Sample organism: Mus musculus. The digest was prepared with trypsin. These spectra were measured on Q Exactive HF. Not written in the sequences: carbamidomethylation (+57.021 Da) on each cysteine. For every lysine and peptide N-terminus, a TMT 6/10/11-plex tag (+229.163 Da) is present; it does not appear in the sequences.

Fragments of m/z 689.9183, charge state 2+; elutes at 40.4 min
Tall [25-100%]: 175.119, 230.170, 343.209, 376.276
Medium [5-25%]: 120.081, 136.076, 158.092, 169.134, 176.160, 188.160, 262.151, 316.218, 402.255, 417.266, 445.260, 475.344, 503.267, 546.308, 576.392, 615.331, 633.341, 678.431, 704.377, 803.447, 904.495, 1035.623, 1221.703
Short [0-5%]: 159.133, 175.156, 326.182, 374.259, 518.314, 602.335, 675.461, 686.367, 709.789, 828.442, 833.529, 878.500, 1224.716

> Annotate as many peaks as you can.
{"376.276": "y1", "475.344": "y2", "576.392": "y3", "675.461": "y4", "833.529": "y6", "417.266": "y6(2+)", "1035.623": "y8", "518.314": "y8(2+)", "445.260": "b2", "546.308": "b3", "633.341": "b4", "704.377": "b5", "803.447": "b6", "904.495": "b7", "615.331": "b4-H2O", "686.367": "b5-H2O", "316.218": "a1", "230.170": "tag ion"}

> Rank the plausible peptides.
NTTSAVTVK
Estimated probability: 99%

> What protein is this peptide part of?
Large ribosomal subunit protein eL43 (Rpl37a, P61514), residues 72 to 80.

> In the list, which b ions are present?
b2, b3, b4, b5, b6 and b7.